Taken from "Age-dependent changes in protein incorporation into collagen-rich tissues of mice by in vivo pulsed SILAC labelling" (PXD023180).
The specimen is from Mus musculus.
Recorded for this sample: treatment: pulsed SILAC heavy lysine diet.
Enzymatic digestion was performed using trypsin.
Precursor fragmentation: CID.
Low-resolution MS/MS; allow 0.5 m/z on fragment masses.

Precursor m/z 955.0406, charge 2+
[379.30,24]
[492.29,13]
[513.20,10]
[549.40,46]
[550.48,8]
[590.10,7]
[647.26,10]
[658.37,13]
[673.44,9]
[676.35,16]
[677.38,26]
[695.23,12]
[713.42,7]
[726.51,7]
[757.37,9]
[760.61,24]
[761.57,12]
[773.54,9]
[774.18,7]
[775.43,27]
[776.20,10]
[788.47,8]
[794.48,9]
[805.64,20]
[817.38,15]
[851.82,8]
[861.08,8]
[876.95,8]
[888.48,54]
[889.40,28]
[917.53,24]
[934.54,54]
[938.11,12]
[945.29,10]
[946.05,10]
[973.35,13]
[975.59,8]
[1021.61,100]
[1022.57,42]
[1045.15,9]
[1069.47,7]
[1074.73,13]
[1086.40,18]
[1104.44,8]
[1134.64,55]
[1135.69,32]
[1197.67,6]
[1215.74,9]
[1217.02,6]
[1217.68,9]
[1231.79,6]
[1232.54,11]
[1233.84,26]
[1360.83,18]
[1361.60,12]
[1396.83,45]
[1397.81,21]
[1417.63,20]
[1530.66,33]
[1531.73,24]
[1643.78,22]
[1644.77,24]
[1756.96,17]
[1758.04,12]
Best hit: GIQDVYVLSEQQGLLLK[Label:13C(6)] (prob. 99%)
Mods: a heavy SILAC label on K17; Formula: C80[13C]6H143N21O27; Monoisotopic mass: 1908.0664 Da; Precursor mass error: +0.2 ppm; Cleavages seen: 12 of 16; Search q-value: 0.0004; Source protein: Major vault protein (Mvp, Q9EQK5); Measured neutral mass: 1908.067 Da; Stretches of unproven order: G1-V5
Identified fragments: 379.30: y3; 492.29: y4; 513.20: b5; 549.40: y5; 550.48: y5 isotope; 658.37: b6-18; 676.35: b6; 677.38: y6; 757.37: b7-18; 775.43: b7; 788.47: y7-17; 805.64: y7; 861.08: y15-18^2; 888.48: b8; 889.40: b8 isotope; 917.53: y8-17 or y16-18^2; 934.54: y8; 946.05: precursor-18^2; 975.59: b9; 1021.61: y9; 1022.57: y9 isotope; 1104.44: b10; 1134.64: y10; 1135.69: y10 isotope; 1215.74: y11-18; 1232.54: b11; 1233.84: y11; 1396.83: y12; 1397.81: y12 isotope; 1417.63: b13; 1530.66: b14; 1531.73: b14 isotope; 1643.78: b15; 1644.77: b15 isotope; 1756.96: b16; 1758.04: b16 isotope